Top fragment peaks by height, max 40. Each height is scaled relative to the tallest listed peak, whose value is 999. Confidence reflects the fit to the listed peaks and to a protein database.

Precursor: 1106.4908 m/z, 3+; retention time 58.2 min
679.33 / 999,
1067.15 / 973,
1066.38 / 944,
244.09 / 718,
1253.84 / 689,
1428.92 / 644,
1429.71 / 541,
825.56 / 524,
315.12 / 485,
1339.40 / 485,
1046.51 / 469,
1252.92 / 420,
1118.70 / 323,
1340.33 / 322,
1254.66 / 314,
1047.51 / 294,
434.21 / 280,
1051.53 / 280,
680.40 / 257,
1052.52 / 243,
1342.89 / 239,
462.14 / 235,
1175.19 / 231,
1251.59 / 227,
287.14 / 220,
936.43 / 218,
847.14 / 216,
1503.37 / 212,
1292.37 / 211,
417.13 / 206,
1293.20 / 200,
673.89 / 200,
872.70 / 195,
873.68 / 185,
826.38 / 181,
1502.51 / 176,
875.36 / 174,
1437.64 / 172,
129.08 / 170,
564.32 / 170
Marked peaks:
  679.33 y(7)
  936.43 y(9)
  1051.53 y(10)
  1251.59 y(12)
  1437.64 y(14)
  825.56 y(16)^2
  1118.70 y(22)^2
  1175.19 y(23)^2
  1292.37 y(25)^2
  1342.89 y(26)^2
  1428.92 y(28)^2
  1502.51 y(29)^2
  129.08 b(2)
  244.09 b(3)
  315.12 b(4)
  462.14 b(5)
  564.32 y(6)-H2O
  287.14 a(4)
  434.21 a(5)
  680.40 y(7) isotope
Potential peptides:
#1 AGDAFGDTSFLNSKAGEPDGESLDEQPSSSSSK (0.90)
Chemical formula: C137H209N37O59
Error: +0.4 ppm
Backbone bonds with an ion: 14 of 32
Protein match: Cdc42 effector protein 4 (CDC42EP4, Q9H3Q1)
Organism: Homo sapiens
Residues the ladder does not order: A1-G2, G6-D7, S9-F10, N12-E17, P18-D19, G20-E21, S22-L23, E25-Q26, P27-K33

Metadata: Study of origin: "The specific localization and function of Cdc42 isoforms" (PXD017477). Source organism: Homo sapiens. Conditions of this sample: strain: HEK; material: cell lysate; extract: GFP-Trap immunoprecipitation, on-bead trypsin/LysC digest; time: 2 days after transfection. enzyme=trypsin. Data were collected with HCD fragmentation on Orbitrap Fusion. Fragments were measured at unit resolution, so match them within 0.5 m/z.